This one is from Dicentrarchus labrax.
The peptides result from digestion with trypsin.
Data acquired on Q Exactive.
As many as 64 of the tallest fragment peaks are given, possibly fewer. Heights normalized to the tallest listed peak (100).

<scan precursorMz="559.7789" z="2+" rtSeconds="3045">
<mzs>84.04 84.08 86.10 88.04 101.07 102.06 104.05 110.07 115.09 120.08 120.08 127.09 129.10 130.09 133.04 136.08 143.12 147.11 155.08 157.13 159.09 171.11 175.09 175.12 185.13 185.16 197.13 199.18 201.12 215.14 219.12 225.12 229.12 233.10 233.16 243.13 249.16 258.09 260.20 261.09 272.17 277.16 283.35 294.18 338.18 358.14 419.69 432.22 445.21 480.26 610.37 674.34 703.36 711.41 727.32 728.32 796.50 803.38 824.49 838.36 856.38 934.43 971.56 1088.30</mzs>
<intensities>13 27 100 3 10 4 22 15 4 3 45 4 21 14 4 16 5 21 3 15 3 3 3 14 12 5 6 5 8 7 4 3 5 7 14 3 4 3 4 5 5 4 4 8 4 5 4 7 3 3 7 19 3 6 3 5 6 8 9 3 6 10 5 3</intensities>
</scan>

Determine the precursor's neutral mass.
1117.543 Da, found by subtracting 1.00728 from the m/z and multiplying the difference by 2.

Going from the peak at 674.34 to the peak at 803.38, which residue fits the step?
Difference 129.04, in line with glutamate (E) (residue mass 129.04).

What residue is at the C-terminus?
Arginine [R].

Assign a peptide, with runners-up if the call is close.
LAMELEQER - 0.99

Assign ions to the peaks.
175.12: y1; 432.22: y3; 674.34: y5; 803.38: y6; 934.43: y7; 185.13: b2; 445.21: b4; 157.13: a2; 84.04: immonium E-H2O; 86.10: immonium L/I; 101.07: immonium Q; 102.06: immonium E; 104.05: immonium M

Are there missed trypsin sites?
No.

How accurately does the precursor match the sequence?
Referenced to the computed m/z of 559.7792, the error is -0.5 ppm.

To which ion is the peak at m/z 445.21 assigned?
The m/z 445.21 peak is b4, meaning the first 4 residues (LAME), charge 1+.

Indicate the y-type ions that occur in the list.
y1, y3, y5, y6 and y7.